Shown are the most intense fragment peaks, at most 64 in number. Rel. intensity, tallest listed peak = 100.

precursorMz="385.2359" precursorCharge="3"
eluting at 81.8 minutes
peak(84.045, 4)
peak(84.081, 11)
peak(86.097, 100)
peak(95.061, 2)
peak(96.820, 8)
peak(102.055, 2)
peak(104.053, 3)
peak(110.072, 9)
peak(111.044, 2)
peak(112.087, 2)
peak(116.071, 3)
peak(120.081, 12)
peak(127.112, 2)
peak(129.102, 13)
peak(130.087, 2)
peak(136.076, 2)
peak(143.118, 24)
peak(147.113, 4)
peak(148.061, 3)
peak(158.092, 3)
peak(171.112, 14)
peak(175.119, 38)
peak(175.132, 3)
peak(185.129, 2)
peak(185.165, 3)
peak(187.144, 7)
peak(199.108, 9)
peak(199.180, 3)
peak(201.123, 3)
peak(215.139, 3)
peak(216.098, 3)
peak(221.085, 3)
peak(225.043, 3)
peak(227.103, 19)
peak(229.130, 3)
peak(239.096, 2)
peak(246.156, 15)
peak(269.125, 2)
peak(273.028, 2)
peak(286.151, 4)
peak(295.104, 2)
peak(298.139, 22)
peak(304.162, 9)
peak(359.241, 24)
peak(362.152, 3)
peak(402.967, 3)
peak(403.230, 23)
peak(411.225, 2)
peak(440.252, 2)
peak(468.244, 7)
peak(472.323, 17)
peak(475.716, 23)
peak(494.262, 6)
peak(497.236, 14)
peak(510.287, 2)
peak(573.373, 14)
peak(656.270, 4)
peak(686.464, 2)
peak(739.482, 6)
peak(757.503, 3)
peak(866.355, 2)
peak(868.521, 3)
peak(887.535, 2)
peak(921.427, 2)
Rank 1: VAPEALTLLAR, 0.99
Molecular formula: C52H92N14O15 | Theoretical neutral mass: 1152.6867 Da | Error: -0.7 ppm | Intensity explained: 64% | Backbone bonds with an ion: 8 of 10 | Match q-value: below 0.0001 | Protein match: Fumarate hydratase class I, aerobic (fumA, Q8X4P8) | Measured neutral mass: 1152.686 Da
Fragment annotation:
- 84.045: immonium E-H2O
- 86.097: immonium L/I
- 102.055: immonium E
- 112.087: immonium R-NH3
- 143.118: a2
- 158.092: y1-NH3
- 171.112: b2
- 175.119: y1
- 185.129: internal AL
- 187.144: internal LT-CO
- 199.108: internal PE-CO
- 215.139: internal LT
- 227.103: internal PE
- 229.130: y2-NH3
- 246.156: y2
- 298.139: internal APE
- 359.241: y3
- 411.225: internal PEAL
- 440.252: a5
- 468.244: b5
- 472.323: y4
- 573.373: y5
- 686.464: y6
- 739.482: y7-H2O
- 757.503: y7
- 868.521: y8-H2O

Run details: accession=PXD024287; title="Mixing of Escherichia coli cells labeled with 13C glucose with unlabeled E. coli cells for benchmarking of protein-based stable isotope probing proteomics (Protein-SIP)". Organism(s): Escherichia coli. The protein sample was treated with trypsin for digestion. The measurements used Q Exactive Plus as the mass spectrometer and HCD for fragmentation.